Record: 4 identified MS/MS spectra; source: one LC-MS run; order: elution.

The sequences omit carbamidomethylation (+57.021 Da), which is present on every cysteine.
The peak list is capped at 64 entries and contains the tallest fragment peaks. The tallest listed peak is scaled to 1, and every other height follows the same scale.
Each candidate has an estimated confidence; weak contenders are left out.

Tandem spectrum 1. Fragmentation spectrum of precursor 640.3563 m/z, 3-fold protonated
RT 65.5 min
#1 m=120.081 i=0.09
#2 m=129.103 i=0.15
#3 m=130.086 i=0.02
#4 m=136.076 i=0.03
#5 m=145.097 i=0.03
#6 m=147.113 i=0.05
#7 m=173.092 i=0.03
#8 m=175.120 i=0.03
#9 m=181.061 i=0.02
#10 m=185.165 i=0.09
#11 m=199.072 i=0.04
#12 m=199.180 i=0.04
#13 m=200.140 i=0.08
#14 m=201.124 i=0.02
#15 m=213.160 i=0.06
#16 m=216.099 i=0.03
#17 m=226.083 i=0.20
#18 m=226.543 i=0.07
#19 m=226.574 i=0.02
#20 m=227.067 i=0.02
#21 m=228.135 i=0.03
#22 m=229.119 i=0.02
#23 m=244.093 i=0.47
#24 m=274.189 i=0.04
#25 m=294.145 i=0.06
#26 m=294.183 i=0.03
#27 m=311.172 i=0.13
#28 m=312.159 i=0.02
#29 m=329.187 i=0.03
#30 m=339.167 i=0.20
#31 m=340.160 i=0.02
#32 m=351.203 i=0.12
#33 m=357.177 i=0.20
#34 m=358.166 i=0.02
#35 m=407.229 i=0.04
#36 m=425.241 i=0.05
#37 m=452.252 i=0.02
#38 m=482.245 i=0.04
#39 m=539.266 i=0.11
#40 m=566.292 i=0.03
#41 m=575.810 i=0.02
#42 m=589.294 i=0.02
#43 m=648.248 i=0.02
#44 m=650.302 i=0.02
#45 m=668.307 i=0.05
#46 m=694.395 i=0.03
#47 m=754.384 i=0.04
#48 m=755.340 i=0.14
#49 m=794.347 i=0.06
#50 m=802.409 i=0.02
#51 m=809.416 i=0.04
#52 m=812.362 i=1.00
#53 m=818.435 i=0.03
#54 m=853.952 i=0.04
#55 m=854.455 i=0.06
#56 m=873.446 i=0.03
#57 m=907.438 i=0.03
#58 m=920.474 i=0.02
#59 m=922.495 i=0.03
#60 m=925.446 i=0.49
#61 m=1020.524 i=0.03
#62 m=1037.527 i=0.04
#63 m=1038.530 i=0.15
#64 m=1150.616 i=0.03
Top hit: IVAKDLEIDIDKYEVR - 0.90
PTMs: none | Error: +3.1 ppm | Backbone bonds with an ion: 11 of 15 | Source protein: Response regulator with CheY-like receiver domain and winged-helix DNA-binding domain (Ferpe_0080, H9U9P9) | Taxon: Fervidobacterium pennivorans
Ions assigned:
#1 m=120.081 i=0.09 [unknown]
#2 m=129.103 i=0.15 [unknown]
#3 m=130.086 i=0.02 [unknown]
#4 m=136.076 i=0.03 [imm. Y]
#5 m=145.097 i=0.03 [unknown]
#6 m=147.113 i=0.05 [unknown]
#7 m=173.092 i=0.03 [unknown]
#8 m=175.120 i=0.03 [y(1)+]
#9 m=181.061 i=0.02 [unknown]
#10 m=185.165 i=0.09 [a(2)+]
#11 m=199.072 i=0.04 [unknown]
#12 m=199.180 i=0.04 [unknown]
#13 m=200.140 i=0.08 [unknown]
#14 m=201.124 i=0.02 [unknown]
#15 m=213.160 i=0.06 [b(2)+]
#16 m=216.099 i=0.03 [unknown]
#17 m=226.083 i=0.20 [unknown]
#18 m=226.543 i=0.07 [unknown]
#19 m=226.574 i=0.02 [unknown]
#20 m=227.067 i=0.02 [unknown]
#21 m=228.135 i=0.03 [unknown]
#22 m=229.119 i=0.02 [unknown]
#23 m=244.093 i=0.47 [unknown]
#24 m=274.189 i=0.04 [y(2)+]
#25 m=294.145 i=0.06 [unknown]
#26 m=294.183 i=0.03 [unknown]
#27 m=311.172 i=0.13 [unknown]
#28 m=312.159 i=0.02 [unknown]
#29 m=329.187 i=0.03 [unknown]
#30 m=339.167 i=0.20 [unknown]
#31 m=340.160 i=0.02 [unknown]
#32 m=351.203 i=0.12 [unknown]
#33 m=357.177 i=0.20 [unknown]
#34 m=358.166 i=0.02 [unknown]
#35 m=407.229 i=0.04 [unknown]
#36 m=425.241 i=0.05 [unknown]
#37 m=452.252 i=0.02 [unknown]
#38 m=482.245 i=0.04 [unknown]
#39 m=539.266 i=0.11 [unknown]
#40 m=566.292 i=0.03 [y(4)+]
#41 m=575.810 i=0.02 [y(9)++]
#42 m=589.294 i=0.02 [unknown]
#43 m=648.248 i=0.02 [unknown]
#44 m=650.302 i=0.02 [unknown]
#45 m=668.307 i=0.05 [unknown]
#46 m=694.395 i=0.03 [y(5)+]
#47 m=754.384 i=0.04 [y(12)++]
#48 m=755.340 i=0.14 [unknown]
#49 m=794.347 i=0.06 [unknown]
#50 m=802.409 i=0.02 [unknown]
#51 m=809.416 i=0.04 [y(6)+]
#52 m=812.362 i=1.00 [unknown]
#53 m=818.435 i=0.03 [y(13)++]
#54 m=853.952 i=0.04 [y(14)++]
#55 m=854.455 i=0.06 [y(14)++ 13C]
#56 m=873.446 i=0.03 [unknown]
#57 m=907.438 i=0.03 [unknown]
#58 m=920.474 i=0.02 [unknown]
#59 m=922.495 i=0.03 [y(7)+]
#60 m=925.446 i=0.49 [unknown]
#61 m=1020.524 i=0.03 [unknown]
#62 m=1037.527 i=0.04 [y(8)+]
#63 m=1038.530 i=0.15 [unknown]
#64 m=1150.616 i=0.03 [y(9)+]
Probable second peptide in the scan: ENLLGSEGMGFK, charge 2, m/z 641.31; its peaks: y(1)+ 147.113, b(2)+ 244.093, y(2)+ 294.183, y(3)+ 351.203, b(3)+ 357.177, y(4)+ 482.245, y(5)+ 539.266, y(6)+ 668.307, y(7)+ 755.340, y(8)+ 812.362, y(9)+ 925.446, y(10)+ 1038.530

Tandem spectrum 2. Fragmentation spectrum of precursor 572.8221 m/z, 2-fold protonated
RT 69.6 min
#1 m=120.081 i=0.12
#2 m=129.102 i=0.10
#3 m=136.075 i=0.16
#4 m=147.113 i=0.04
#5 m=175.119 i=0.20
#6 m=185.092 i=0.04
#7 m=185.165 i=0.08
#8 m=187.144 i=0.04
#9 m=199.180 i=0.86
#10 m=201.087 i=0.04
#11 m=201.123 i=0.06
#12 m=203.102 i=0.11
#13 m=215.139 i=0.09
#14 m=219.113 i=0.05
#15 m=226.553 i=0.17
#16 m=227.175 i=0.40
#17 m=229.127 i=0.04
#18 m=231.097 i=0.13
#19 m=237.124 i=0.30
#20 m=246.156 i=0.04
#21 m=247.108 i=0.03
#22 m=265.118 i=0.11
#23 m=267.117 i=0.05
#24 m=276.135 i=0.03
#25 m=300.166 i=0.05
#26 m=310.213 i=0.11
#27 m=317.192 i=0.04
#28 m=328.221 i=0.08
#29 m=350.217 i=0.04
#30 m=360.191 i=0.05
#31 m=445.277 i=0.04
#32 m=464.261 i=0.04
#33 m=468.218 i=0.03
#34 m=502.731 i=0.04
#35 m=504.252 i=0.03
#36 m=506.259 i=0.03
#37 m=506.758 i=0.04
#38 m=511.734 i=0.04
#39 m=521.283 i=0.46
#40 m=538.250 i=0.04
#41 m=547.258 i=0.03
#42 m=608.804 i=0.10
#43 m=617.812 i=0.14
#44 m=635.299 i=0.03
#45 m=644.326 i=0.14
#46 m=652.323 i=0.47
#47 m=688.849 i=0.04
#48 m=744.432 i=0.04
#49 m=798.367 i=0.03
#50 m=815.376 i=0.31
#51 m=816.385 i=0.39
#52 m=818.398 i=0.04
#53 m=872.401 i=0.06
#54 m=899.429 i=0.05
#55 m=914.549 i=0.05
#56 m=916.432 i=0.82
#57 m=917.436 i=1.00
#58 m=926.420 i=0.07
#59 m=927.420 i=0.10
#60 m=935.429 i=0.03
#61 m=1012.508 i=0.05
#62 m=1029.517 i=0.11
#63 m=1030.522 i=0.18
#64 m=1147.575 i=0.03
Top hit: TEVAINWALK - 0.90
PTMs: none | Error: +0.7 ppm | Backbone bonds with an ion: 3 of 9 | Source protein: Cobalamin biosynthesis protein CobQ (Ferpe_0347, H9UAE5) | Taxon: Fervidobacterium pennivorans
Ions assigned:
#1 m=120.081 i=0.12 [unknown]
#2 m=129.102 i=0.10 [y(1)-H2O+]
#3 m=136.075 i=0.16 [unknown]
#4 m=147.113 i=0.04 [y(1)+]
#5 m=175.119 i=0.20 [unknown]
#6 m=185.092 i=0.04 [unknown]
#7 m=185.165 i=0.08 [unknown]
#8 m=187.144 i=0.04 [unknown]
#9 m=199.180 i=0.86 [unknown]
#10 m=201.087 i=0.04 [unknown]
#11 m=201.123 i=0.06 [unknown]
#12 m=203.102 i=0.11 [a(2)+]
#13 m=215.139 i=0.09 [unknown]
#14 m=219.113 i=0.05 [unknown]
#15 m=226.553 i=0.17 [unknown]
#16 m=227.175 i=0.40 [unknown]
#17 m=229.127 i=0.04 [unknown]
#18 m=231.097 i=0.13 [b(2)+]
#19 m=237.124 i=0.30 [unknown]
#20 m=246.156 i=0.04 [unknown]
#21 m=247.108 i=0.03 [unknown]
#22 m=265.118 i=0.11 [unknown]
#23 m=267.117 i=0.05 [unknown]
#24 m=276.135 i=0.03 [unknown]
#25 m=300.166 i=0.05 [unknown]
#26 m=310.213 i=0.11 [unknown]
#27 m=317.192 i=0.04 [unknown]
#28 m=328.221 i=0.08 [unknown]
#29 m=350.217 i=0.04 [unknown]
#30 m=360.191 i=0.05 [unknown]
#31 m=445.277 i=0.04 [unknown]
#32 m=464.261 i=0.04 [unknown]
#33 m=468.218 i=0.03 [unknown]
#34 m=502.731 i=0.04 [unknown]
#35 m=504.252 i=0.03 [unknown]
#36 m=506.259 i=0.03 [unknown]
#37 m=506.758 i=0.04 [unknown]
#38 m=511.734 i=0.04 [unknown]
#39 m=521.283 i=0.46 [unknown]
#40 m=538.250 i=0.04 [unknown]
#41 m=547.258 i=0.03 [unknown]
#42 m=608.804 i=0.10 [unknown]
#43 m=617.812 i=0.14 [unknown]
#44 m=635.299 i=0.03 [unknown]
#45 m=644.326 i=0.14 [unknown]
#46 m=652.323 i=0.47 [unknown]
#47 m=688.849 i=0.04 [unknown]
#48 m=744.432 i=0.04 [y(6)+]
#49 m=798.367 i=0.03 [unknown]
#50 m=815.376 i=0.31 [unknown]
#51 m=816.385 i=0.39 [unknown]
#52 m=818.398 i=0.04 [unknown]
#53 m=872.401 i=0.06 [unknown]
#54 m=899.429 i=0.05 [unknown]
#55 m=914.549 i=0.05 [y(8)+]
#56 m=916.432 i=0.82 [unknown]
#57 m=917.436 i=1.00 [unknown]
#58 m=926.420 i=0.07 [unknown]
#59 m=927.420 i=0.10 [unknown]
#60 m=935.429 i=0.03 [unknown]
#61 m=1012.508 i=0.05 [unknown]
#62 m=1029.517 i=0.11 [unknown]
#63 m=1030.522 i=0.18 [unknown]
#64 m=1147.575 i=0.03 [unknown]
Probable second peptide in the scan: ILTYMGFAAR, charge 2, m/z 571.80; its peaks: y(1)+ 175.119, b(2)+ 227.175, y(2)+ 246.156, y(3)+ 317.192, b(3)+ 328.221, y(4)+ 464.261, y(5)+ 521.283, y(6)+ 652.323, y(8)+ 916.432, y(9)+ 1029.517

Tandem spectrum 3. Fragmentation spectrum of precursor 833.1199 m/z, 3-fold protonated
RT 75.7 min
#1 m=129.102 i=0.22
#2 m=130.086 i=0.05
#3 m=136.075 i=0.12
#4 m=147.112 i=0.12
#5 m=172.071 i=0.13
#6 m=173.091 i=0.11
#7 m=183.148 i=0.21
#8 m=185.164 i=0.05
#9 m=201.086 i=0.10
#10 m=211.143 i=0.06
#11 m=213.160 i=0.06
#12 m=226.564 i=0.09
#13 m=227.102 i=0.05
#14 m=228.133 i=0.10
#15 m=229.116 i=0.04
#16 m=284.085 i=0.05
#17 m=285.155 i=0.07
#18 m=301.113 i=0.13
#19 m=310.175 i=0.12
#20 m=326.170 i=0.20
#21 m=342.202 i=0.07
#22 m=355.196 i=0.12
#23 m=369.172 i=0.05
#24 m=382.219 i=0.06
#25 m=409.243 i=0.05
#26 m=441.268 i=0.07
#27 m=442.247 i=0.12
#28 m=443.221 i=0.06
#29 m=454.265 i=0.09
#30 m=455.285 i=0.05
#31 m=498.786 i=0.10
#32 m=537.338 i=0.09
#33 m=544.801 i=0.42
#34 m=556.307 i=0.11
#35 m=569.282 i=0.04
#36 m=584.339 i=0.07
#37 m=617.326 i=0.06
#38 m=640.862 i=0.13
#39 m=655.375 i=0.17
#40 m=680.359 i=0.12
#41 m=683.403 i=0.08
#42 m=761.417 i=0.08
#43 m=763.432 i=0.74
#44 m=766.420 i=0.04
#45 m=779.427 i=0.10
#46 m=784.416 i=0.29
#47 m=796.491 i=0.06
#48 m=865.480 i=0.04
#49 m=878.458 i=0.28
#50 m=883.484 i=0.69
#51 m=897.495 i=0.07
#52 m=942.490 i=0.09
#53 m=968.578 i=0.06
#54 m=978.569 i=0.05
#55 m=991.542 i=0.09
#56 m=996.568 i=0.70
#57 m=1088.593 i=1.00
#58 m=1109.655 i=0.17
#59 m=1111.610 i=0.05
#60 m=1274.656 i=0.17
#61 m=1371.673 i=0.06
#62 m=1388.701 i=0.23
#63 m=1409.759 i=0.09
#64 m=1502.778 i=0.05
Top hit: AEGGKLVEVLINGEPIDPEKVYK - 0.99
PTMs: none | Error: -3.9 ppm | Backbone bonds with an ion: 18 of 22 | Source protein: 5'-nucleotidase/2',3'-cyclic phosphodiesterase-like hydrolase (Ferpe_0915, H9UBY3) | Taxon: Fervidobacterium pennivorans
Ions assigned:
#1 m=129.102 i=0.22 [y(1)-H2O+]
#2 m=130.086 i=0.05 [y(1)-NH3+]
#3 m=136.075 i=0.12 [imm. Y]
#4 m=147.112 i=0.12 [y(1)+]
#5 m=172.071 i=0.13 [int NG]
#6 m=173.091 i=0.11 [a(2)+]
#7 m=183.148 i=0.21 [int PI-CO]
#8 m=185.164 i=0.05 [int LV-CO]
#9 m=201.086 i=0.10 [b(2)+]
#10 m=211.143 i=0.06 [int PI]
#11 m=213.160 i=0.06 [int LV]
#12 m=226.564 i=0.09 [unknown]
#13 m=227.102 i=0.05 [int EP]
#14 m=228.133 i=0.10 [int IN]
#15 m=229.116 i=0.04 [int VE]
#16 m=284.085 i=0.05 [unknown]
#17 m=285.155 i=0.07 [int ING]
#18 m=301.113 i=0.13 [int NGE]
#19 m=310.175 i=0.12 [y(2)+]
#20 m=326.170 i=0.20 [int PID]
#21 m=342.202 i=0.07 [int LVE]
#22 m=355.196 i=0.12 [int PEK]
#23 m=369.172 i=0.05 [unknown]
#24 m=382.219 i=0.06 [y(6)++]
#25 m=409.243 i=0.05 [y(3)+]
#26 m=441.268 i=0.07 [int LVEV]
#27 m=442.247 i=0.12 [b(9)++]
#28 m=443.221 i=0.06 [b(5)+]
#29 m=454.265 i=0.09 [int PEKV]
#30 m=455.285 i=0.05 [int EVLI]
#31 m=498.786 i=0.10 [b(10)++]
#32 m=537.338 i=0.09 [y(4)+]
#33 m=544.801 i=0.42 [y(9)++]
#34 m=556.307 i=0.11 [b(6)+]
#35 m=569.282 i=0.04 [unknown]
#36 m=584.339 i=0.07 [unknown]
#37 m=617.326 i=0.06 [int PEKVY]
#38 m=640.862 i=0.13 [b(13)++]
#39 m=655.375 i=0.17 [b(7)+]
#40 m=680.359 i=0.12 [int PIDPEK]
#41 m=683.403 i=0.08 [unknown]
#42 m=761.417 i=0.08 [unknown]
#43 m=763.432 i=0.74 [y(6)+]
#44 m=766.420 i=0.04 [unknown]
#45 m=779.427 i=0.10 [unknown]
#46 m=784.416 i=0.29 [b(8)+]
#47 m=796.491 i=0.06 [unknown]
#48 m=865.480 i=0.04 [b(9)-H2O+]
#49 m=878.458 i=0.28 [y(7)+]
#50 m=883.484 i=0.69 [b(9)+]
#51 m=897.495 i=0.07 [unknown]
#52 m=942.490 i=0.09 [unknown]
#53 m=968.578 i=0.06 [a(10)+]
#54 m=978.569 i=0.05 [unknown]
#55 m=991.542 i=0.09 [y(8)+]
#56 m=996.568 i=0.70 [b(10)+]
#57 m=1088.593 i=1.00 [y(9)+]
#58 m=1109.655 i=0.17 [b(11)+]
#59 m=1111.610 i=0.05 [unknown]
#60 m=1274.656 i=0.17 [y(11)+]
#61 m=1371.673 i=0.06 [y(12)-NH3+]
#62 m=1388.701 i=0.23 [y(12)+]
#63 m=1409.759 i=0.09 [b(14)+]
#64 m=1502.778 i=0.05 [unknown]

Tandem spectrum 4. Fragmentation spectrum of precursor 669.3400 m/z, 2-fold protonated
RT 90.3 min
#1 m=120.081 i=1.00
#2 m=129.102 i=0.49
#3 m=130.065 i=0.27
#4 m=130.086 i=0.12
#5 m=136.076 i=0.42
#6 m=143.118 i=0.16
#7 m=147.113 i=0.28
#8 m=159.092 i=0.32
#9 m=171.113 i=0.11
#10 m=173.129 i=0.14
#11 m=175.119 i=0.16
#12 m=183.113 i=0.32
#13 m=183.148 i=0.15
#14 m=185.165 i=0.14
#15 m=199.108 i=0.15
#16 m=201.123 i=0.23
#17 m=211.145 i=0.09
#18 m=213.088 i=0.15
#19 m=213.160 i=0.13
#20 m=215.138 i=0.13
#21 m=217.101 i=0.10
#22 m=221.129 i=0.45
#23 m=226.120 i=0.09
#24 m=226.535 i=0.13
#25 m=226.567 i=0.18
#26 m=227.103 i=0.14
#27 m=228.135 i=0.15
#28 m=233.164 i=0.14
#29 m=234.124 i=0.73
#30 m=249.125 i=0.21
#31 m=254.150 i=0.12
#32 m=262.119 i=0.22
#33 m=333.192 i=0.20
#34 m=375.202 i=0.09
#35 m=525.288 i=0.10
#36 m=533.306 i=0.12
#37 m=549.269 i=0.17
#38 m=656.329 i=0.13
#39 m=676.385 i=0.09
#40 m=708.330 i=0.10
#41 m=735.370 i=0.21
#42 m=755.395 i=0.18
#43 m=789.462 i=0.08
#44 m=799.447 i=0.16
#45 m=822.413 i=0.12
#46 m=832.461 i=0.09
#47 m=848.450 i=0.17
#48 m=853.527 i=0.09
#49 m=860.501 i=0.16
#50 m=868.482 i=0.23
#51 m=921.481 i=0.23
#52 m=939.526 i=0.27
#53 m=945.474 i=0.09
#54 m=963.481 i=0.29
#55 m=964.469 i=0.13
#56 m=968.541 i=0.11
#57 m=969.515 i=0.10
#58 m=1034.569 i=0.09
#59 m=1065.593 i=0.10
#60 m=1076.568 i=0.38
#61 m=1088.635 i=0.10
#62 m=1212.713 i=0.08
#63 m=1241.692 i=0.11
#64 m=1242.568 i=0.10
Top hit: NFLDLSVSEWK - 0.99
PTMs: none | Error: -0.6 ppm | Backbone bonds with an ion: 7 of 10 | Source protein: Short-chain dehydrogenase (Ferpe_0485, H9UAT0) | Taxon: Fervidobacterium pennivorans
Ions assigned:
#1 m=120.081 i=1.00 [imm. F]
#2 m=129.102 i=0.49 [y(1)-H2O+]
#3 m=130.065 i=0.27 [unknown]
#4 m=130.086 i=0.12 [y(1)-NH3+]
#5 m=136.076 i=0.42 [unknown]
#6 m=143.118 i=0.16 [unknown]
#7 m=147.113 i=0.28 [y(1)+]
#8 m=159.092 i=0.32 [imm. W]
#9 m=171.113 i=0.11 [unknown]
#10 m=173.129 i=0.14 [unknown]
#11 m=175.119 i=0.16 [unknown]
#12 m=183.113 i=0.32 [unknown]
#13 m=183.148 i=0.15 [unknown]
#14 m=185.165 i=0.14 [unknown]
#15 m=199.108 i=0.15 [unknown]
#16 m=201.123 i=0.23 [unknown]
#17 m=211.145 i=0.09 [unknown]
#18 m=213.088 i=0.15 [unknown]
#19 m=213.160 i=0.13 [unknown]
#20 m=215.138 i=0.13 [unknown]
#21 m=217.101 i=0.10 [unknown]
#22 m=221.129 i=0.45 [unknown]
#23 m=226.120 i=0.09 [unknown]
#24 m=226.535 i=0.13 [unknown]
#25 m=226.567 i=0.18 [unknown]
#26 m=227.103 i=0.14 [unknown]
#27 m=228.135 i=0.15 [unknown]
#28 m=233.164 i=0.14 [unknown]
#29 m=234.124 i=0.73 [a(2)+]
#30 m=249.125 i=0.21 [unknown]
#31 m=254.150 i=0.12 [unknown]
#32 m=262.119 i=0.22 [b(2)+]
#33 m=333.192 i=0.20 [y(2)+]
#34 m=375.202 i=0.09 [b(3)+]
#35 m=525.288 i=0.10 [unknown]
#36 m=533.306 i=0.12 [unknown]
#37 m=549.269 i=0.17 [y(4)+]
#38 m=656.329 i=0.13 [unknown]
#39 m=676.385 i=0.09 [unknown]
#40 m=708.330 i=0.10 [unknown]
#41 m=735.370 i=0.21 [y(6)+]
#42 m=755.395 i=0.18 [unknown]
#43 m=789.462 i=0.08 [unknown]
#44 m=799.447 i=0.16 [unknown]
#45 m=822.413 i=0.12 [unknown]
#46 m=832.461 i=0.09 [unknown]
#47 m=848.450 i=0.17 [y(7)+]
#48 m=853.527 i=0.09 [unknown]
#49 m=860.501 i=0.16 [unknown]
#50 m=868.482 i=0.23 [unknown]
#51 m=921.481 i=0.23 [unknown]
#52 m=939.526 i=0.27 [unknown]
#53 m=945.474 i=0.09 [y(8)-H2O+]
#54 m=963.481 i=0.29 [y(8)+]
#55 m=964.469 i=0.13 [unknown]
#56 m=968.541 i=0.11 [unknown]
#57 m=969.515 i=0.10 [unknown]
#58 m=1034.569 i=0.09 [unknown]
#59 m=1065.593 i=0.10 [unknown]
#60 m=1076.568 i=0.38 [y(9)+]
#61 m=1088.635 i=0.10 [unknown]
#62 m=1212.713 i=0.08 [unknown]
#63 m=1241.692 i=0.11 [unknown]
#64 m=1242.568 i=0.10 [unknown]

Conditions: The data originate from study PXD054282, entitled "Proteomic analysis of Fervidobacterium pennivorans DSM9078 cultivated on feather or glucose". The sample originates from Fervidobacterium pennivorans DSM 9078. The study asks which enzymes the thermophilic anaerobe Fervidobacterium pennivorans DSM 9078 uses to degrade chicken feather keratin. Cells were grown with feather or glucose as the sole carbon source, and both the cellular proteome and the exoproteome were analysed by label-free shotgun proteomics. Proteolytic enzyme: trypsin. Which instrument? Orbitrap Exploris 480.